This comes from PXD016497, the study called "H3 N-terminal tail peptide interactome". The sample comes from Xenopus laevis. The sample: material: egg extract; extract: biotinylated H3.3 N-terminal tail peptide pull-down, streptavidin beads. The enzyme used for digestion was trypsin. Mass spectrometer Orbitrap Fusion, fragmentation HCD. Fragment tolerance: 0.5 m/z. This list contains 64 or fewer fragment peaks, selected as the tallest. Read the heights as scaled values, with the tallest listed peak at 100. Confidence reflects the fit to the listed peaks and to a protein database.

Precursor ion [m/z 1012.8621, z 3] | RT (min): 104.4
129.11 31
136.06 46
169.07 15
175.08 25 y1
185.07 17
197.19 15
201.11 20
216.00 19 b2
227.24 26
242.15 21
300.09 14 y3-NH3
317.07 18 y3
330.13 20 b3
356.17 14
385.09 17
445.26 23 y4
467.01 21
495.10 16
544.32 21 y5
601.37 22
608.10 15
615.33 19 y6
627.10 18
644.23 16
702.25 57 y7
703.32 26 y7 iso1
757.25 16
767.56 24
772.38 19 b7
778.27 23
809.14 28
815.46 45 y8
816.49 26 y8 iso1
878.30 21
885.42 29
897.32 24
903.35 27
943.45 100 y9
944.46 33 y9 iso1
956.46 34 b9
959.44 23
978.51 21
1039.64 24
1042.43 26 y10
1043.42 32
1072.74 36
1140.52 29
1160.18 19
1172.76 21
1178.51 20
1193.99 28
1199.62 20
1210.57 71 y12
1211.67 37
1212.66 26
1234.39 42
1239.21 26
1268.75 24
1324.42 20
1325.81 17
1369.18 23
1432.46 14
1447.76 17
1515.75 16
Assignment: SQNVTLEAILQNATNDNPAVQLSAVQAAR - very strong
Elemental formula: C127H214N40O46
Share of listed intensity explained: 36%
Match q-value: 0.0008
Source protein: Importin subunit alpha (XELAEV_18016116mg, A0A974HWL5)
Location: 68-96
Organism: Xenopus laevis
Neutral mass: 3035.564 Da
Order not fixed by the main ion series: S1-Q2, V4-E7, A8-I9, L10-N17, P18-A19